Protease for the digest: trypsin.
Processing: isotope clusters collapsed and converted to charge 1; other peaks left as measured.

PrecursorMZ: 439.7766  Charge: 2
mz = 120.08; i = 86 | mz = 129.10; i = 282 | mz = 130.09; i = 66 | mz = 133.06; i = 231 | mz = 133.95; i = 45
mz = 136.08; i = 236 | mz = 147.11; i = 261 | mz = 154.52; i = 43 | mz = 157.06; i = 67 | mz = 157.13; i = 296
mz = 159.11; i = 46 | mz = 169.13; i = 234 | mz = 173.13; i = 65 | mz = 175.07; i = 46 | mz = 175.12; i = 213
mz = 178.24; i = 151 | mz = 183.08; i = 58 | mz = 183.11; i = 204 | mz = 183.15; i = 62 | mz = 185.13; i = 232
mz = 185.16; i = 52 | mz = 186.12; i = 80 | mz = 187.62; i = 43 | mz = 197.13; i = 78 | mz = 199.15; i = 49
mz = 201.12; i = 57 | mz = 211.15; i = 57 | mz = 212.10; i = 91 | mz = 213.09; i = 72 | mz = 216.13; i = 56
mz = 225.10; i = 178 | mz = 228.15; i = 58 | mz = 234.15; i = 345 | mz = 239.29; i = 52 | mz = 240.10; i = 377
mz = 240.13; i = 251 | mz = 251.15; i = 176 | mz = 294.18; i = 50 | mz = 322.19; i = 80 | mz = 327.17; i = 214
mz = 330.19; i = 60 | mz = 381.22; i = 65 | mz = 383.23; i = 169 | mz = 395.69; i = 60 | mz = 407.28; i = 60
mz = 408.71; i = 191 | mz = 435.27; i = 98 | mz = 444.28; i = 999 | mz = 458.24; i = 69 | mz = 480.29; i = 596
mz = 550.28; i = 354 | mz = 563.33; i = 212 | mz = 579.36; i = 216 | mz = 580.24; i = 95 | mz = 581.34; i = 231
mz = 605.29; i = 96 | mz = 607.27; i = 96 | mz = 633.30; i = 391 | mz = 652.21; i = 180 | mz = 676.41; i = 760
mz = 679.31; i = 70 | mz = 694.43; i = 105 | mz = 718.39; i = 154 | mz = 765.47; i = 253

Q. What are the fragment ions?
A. y1 at 147.11 | y2 at 234.15 | y4 at 444.28 | y5 at 581.34 | y6 at 694.43 | y7 at 765.47 | y7^2+ at 383.23 | b2 at 185.13 | b4 at 435.27 | y1-H2O at 129.10 | y1-NH3 at 130.09 | y2-H2O at 216.13 | y5-H2O at 563.33 | y6-H2O at 676.41 | a2 at 157.13 | a4 at 407.28 | int(ALH) at 322.19

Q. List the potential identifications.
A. {"LALHPISK": "firm"}

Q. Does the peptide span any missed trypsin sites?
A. No missed sites.

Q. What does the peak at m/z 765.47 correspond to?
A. The peak at m/z 765.47 is y7: the last 7 residues (ALHPISK), charge 1+.

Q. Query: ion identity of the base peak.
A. The peak at m/z 444.28 comes from y4, that is, the last 4 residues (PISK), charge 1+.